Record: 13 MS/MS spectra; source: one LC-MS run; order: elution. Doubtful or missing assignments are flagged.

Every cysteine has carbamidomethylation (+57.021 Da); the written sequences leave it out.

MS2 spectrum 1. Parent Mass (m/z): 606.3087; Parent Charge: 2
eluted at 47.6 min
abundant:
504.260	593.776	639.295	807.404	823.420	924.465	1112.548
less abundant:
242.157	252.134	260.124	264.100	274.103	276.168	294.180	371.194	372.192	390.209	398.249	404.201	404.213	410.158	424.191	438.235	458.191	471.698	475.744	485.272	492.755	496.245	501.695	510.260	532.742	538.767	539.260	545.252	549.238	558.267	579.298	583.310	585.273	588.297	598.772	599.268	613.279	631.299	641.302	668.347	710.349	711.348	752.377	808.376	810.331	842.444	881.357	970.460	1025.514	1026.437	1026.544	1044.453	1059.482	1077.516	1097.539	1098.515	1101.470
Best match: VSTTALETDFK
Match probability: 0.99
Modified residues: none
Observed mass: 1210.603 Da
Interpreted peaks: y2 at 294.18, y4 at 510.26, y5 at 639.30, y6 at 752.38, y7 at 823.42, y8 at 924.47, y9 at 1025.51, y10 at 1112.55, y2-H2O at 276.17, y9-H2O 2+ at 504.26, b4-H2O at 371.19

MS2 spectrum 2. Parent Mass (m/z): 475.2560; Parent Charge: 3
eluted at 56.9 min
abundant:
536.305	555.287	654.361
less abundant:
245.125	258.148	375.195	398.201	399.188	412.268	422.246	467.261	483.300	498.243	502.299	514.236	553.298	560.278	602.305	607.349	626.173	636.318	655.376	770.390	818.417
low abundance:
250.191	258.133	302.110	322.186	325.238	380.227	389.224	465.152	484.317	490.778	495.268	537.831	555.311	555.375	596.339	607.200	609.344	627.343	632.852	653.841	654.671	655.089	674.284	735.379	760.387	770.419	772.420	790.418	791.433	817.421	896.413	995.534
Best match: RPVSDVYAFIEK
Match probability: 0.90
Modified residues: none
Observed mass: 1422.746 Da
Interpreted peaks: y4 at 536.31, y5 at 607.35, y6 at 770.42, b5 at 555.29, b6 at 654.36, b7 at 817.42, y2-H2O at 258.15, b4-H2O at 422.25, a3 at 325.24, internal PVSD at 399.19

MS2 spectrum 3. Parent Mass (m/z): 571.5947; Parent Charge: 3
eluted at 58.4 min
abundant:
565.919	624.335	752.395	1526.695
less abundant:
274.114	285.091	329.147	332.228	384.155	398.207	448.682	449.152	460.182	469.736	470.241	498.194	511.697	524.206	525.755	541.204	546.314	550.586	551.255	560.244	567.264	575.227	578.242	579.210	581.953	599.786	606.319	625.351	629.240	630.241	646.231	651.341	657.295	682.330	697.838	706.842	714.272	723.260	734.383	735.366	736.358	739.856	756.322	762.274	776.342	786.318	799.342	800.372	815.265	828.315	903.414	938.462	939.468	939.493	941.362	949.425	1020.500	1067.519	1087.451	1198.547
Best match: WDVNMEWQYEGKK
Match probability: 0.99
Modified residues: none
Observed mass: 1711.762 Da
Interpreted peaks: y3 at 332.23, y5 at 624.34, y6 at 752.40, y7 at 938.46, y7 2+ at 469.74, y8 at 1067.52, y9 at 1198.55, y9 2+ at 599.79, y12 at 1526.70, y5-H2O at 606.32, y6-H2O at 734.38, y6-NH3 at 735.37, y8-NH3 2+ at 525.76, y11-NH3 2+ at 697.84, b4-NH3 at 498.19, b5-NH3 at 629.24, a2 at 274.11, precursor-NH3 3+ at 565.92, internal DVN at 329.15, internal DVNM at 460.18, internal MEWQ at 575.23, y7 2+ isotope at 470.24

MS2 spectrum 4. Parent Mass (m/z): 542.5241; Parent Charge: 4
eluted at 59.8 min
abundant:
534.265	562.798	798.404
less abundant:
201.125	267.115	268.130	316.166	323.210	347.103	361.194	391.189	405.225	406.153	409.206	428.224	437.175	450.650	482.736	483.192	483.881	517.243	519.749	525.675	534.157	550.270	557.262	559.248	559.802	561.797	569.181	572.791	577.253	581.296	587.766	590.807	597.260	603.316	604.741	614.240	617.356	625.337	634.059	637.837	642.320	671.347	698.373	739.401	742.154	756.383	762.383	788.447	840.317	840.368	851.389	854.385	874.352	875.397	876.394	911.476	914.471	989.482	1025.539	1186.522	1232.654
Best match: RTFEPEDIGPNIQLHMNR
Match probability: 0.99
Modified residues: none
Observed mass: 2166.067 Da
Interpreted peaks: y4 at 557.26, y6 at 798.40, y7 at 911.48, y8 at 1025.54, y9 2+ at 561.80, b3 at 405.23, b4 at 534.27, b5 2+ at 316.17, b7 at 875.40, y6-NH3 2+ at 391.19, b4-NH3 at 517.24

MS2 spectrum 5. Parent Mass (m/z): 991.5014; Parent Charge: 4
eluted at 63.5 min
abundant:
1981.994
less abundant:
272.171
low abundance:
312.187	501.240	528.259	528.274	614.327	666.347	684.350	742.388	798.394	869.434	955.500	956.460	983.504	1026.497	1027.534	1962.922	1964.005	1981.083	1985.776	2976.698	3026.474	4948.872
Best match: GYDNPIYKSAVYPFRPINPPYIPKDYNGIGSYQR
Match probability: 0.40
Observed mass: 3961.976 Da
Interpreted peaks: b17 at 1981.99, b17-H2O at 1964.01

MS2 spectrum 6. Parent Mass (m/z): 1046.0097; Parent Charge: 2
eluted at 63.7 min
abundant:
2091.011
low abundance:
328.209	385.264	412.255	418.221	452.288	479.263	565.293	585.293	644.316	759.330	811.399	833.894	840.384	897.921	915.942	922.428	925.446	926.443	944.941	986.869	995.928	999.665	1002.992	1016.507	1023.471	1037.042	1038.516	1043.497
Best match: NAILHYINETGNADFVDGK
Match probability: 0.60
Observed mass: 2090.005 Da
Interpreted peaks: y5 at 565.29, y9 at 922.43, y10 at 1023.47, y15 2+ at 840.38, b4 at 412.26, b10 2+ at 585.29, y17-NH3 2+ at 944.94, precursor at 2091.01

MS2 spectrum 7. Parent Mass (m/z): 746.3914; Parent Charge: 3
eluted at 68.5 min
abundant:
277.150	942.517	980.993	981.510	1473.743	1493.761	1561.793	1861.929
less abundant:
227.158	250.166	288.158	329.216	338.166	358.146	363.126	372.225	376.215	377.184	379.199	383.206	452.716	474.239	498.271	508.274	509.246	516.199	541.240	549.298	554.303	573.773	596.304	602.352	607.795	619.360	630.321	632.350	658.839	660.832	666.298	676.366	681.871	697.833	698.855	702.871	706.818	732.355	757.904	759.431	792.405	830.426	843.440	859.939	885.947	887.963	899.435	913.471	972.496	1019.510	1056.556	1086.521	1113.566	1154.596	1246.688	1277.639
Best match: YIVSNVVFTKADGSTFTYPK
Match probability: 0.90
Modified residues: none
Observed mass: 2236.152 Da
Interpreted peaks: y4 at 508.27, y7 at 843.44, y10 at 1086.52, y11 2+ at 607.80, y14 at 1561.79, y16 2+ at 887.96, y17 at 1861.93, y18 2+ at 980.99, b2 at 277.15, b6 at 676.37, y18-NH3 2+ at 972.50

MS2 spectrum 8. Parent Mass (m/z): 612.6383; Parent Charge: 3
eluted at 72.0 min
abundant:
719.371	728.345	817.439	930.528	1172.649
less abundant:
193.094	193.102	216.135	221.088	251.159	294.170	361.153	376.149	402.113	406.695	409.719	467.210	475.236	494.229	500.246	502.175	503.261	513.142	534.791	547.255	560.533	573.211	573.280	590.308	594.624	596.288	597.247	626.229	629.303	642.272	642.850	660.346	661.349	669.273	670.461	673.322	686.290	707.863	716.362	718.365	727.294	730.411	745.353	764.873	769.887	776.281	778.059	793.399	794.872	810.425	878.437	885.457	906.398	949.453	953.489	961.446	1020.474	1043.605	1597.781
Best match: GYANEEELIVMGHVFK
Match probability: 0.90
Modified residues: none
Observed mass: 1834.893 Da
Interpreted peaks: y5 2+ at 294.17, y6 at 718.37, y7 at 817.44, y8 at 930.53, y9 at 1043.61, y10 at 1172.65, b2 at 221.09, b8 at 906.40, y14-H2O at 1597.78, b7-NH3 at 776.28, a2 at 193.09, internal NEEE at 502.18

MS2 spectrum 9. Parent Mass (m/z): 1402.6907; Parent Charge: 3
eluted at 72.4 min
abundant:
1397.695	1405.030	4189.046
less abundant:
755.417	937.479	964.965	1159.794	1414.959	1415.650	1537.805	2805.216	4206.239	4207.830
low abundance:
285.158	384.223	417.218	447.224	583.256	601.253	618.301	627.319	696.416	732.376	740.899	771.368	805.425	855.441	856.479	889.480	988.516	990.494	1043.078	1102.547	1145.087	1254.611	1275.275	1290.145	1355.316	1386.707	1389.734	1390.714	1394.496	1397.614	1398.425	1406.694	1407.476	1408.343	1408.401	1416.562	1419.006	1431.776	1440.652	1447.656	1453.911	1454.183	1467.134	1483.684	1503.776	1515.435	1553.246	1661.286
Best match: NGLVSM(+15.99)LGVTNGNLNQSNEEVFYTAGPNTNTTHSPSILAK
Match probability: 0.60
Observed mass: 4205.050 Da
Interpreted peaks: y14 2+ at 740.90, y15 at 1537.81, y17 2+ at 855.44, b3 at 285.16, b4 at 384.22, b6 at 618.30, b10 at 988.52, b11 at 1102.55, b14 at 1386.71, y14-NH3 2+ at 732.38, b8-NH3 at 771.37

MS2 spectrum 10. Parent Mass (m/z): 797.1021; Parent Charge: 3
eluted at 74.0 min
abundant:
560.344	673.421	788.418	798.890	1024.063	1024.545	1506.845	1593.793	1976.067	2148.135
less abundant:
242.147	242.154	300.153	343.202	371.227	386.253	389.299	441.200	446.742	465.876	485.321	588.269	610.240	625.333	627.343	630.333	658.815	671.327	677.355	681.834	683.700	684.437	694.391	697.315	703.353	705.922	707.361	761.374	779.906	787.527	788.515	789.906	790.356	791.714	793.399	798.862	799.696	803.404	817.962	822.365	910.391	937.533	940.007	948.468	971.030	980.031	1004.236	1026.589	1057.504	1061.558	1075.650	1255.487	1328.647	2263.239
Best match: GALTAVDQQSKEFDILIGDIKK
Match probability: 0.60
Observed mass: 2388.284 Da
Interpreted peaks: y5 at 560.34, y6 at 673.42, y17 at 1976.07, y18 2+ at 1024.06, y19 at 2148.14, b3 at 242.15, b4 at 343.20, y17-NH3 2+ at 980.03, b15-H2O 2+ at 793.40

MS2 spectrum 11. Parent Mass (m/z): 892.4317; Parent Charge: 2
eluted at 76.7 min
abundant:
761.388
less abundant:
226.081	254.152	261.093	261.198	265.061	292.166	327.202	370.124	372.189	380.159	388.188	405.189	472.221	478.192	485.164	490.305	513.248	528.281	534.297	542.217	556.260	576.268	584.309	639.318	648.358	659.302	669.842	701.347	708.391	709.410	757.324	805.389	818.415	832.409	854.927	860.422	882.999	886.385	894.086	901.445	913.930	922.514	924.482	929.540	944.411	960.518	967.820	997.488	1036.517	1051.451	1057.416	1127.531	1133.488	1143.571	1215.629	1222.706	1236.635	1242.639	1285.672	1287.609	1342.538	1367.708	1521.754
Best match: DFPGMNISVDGDYIIK
Match probability: 0.90
Modified residues: none
Observed mass: 1782.849 Da
Interpreted peaks: y6 at 708.39, y11 at 1236.64, y12 at 1367.71, y14 at 1521.75, y14 2+ at 761.39, b11 at 1133.49, b7-H2O at 757.32, b9-NH3 at 944.41, internal PGMNI at 513.25

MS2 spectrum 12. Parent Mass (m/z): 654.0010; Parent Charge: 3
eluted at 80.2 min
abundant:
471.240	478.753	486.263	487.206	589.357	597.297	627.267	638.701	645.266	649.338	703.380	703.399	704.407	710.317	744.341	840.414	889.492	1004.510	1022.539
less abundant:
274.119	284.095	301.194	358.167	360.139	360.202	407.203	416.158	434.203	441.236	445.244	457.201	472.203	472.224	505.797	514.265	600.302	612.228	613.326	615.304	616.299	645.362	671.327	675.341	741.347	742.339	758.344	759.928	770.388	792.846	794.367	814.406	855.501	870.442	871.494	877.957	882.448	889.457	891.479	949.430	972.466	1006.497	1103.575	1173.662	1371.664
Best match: VSADLEELVDWNLIESK
Match probability: 0.99
Modified residues: none
Observed mass: 1958.981 Da
Interpreted peaks: y5 at 589.36, y6 at 703.40, y7 at 889.49, y7 2+ at 445.24, y8 at 1004.51, y9 at 1103.58, b5 at 486.26, b6 at 615.30, b7 at 744.34, b12 at 1371.66, b6-H2O at 597.30, internal DWN at 416.16, internal DLEE at 487.21, internal LVDW at 514.27

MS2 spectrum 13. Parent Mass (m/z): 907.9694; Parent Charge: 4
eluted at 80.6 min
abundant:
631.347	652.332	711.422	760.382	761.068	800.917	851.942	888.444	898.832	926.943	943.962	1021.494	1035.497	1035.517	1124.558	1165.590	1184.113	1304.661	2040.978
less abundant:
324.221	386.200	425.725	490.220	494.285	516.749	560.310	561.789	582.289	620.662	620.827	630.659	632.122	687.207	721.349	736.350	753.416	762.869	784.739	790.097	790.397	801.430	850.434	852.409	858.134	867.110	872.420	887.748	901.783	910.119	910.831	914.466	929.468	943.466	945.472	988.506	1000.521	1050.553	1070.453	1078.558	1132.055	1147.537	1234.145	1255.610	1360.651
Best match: LQGTNAEIAKELIDNSGMPILSAVQFQEAADQVK
Match probability: 0.90
Modified residues: none
Observed mass: 3627.848 Da
Interpreted peaks: y5 at 560.31, y6 at 631.35, y7 at 760.38, y8 at 888.44, y9 at 1035.52, y10 2+ at 582.29, y21 2+ at 1124.56, b18 2+ at 943.47, b23 2+ at 1184.11, y17-NH3 2+ at 929.47

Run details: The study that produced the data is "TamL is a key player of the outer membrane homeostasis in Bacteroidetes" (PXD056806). Organism of origin: Flavobacterium johnsoniae. Recorded for this sample: medium: CYE medium. The proteins were cleaved with trypsin. Spectra from timsTOF Pro.